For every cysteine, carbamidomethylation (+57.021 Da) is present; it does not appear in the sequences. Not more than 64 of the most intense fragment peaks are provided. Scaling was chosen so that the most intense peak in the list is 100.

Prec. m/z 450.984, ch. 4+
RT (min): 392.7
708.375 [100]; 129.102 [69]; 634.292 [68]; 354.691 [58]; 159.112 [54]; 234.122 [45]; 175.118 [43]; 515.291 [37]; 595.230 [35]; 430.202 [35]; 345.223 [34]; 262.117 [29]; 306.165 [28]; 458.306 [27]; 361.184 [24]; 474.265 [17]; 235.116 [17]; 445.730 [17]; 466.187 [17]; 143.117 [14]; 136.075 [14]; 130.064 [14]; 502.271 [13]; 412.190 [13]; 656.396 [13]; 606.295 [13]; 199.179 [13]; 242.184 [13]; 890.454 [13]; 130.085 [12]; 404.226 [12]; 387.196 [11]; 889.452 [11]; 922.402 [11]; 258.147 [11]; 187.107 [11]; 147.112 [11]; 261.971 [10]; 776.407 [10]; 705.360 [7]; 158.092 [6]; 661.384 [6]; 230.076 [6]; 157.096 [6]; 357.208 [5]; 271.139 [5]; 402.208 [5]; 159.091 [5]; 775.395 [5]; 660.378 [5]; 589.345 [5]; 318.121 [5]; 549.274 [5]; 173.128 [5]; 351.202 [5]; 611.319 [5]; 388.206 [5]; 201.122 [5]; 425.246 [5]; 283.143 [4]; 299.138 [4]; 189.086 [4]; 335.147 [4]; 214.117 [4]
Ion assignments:
175.12  y1 +R
345.22  y3 +LG
474.27  y4 +E
611.32  y5 +H
306.17  y5++
708.38  y6 +P
354.69  y6++
404.23  y7++ +V
430.20  b4
634.29  b6 +FG
158.09  y1-NH3
412.19  b4-H2O
402.21  a4
606.30  a6
271.14  int GVN
361.18  int VNF
Hits:
1. RDGTFGVNFVPHELGR | near certain, 99%
Monoisotopic mass: 1799.9067 Da
Share of listed intensity explained: 42%
Cleavages seen: 8 of 15
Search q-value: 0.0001
Protein: Calponin-homology (CH) domain-containing protein (TRIADDRAFT_62084, B3SCS9)
Residues: 3222-3237
Observed mass: 1799.907 Da
Order not shown by the fragments: R1-T4, F5-G6, V7-F9, L14-G15

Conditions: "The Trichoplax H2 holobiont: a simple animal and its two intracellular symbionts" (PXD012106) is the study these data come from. Species: Trichoplax sp. H2. Enzyme: trypsin. Precursors were fragmented using HCD; instrument: Q Exactive.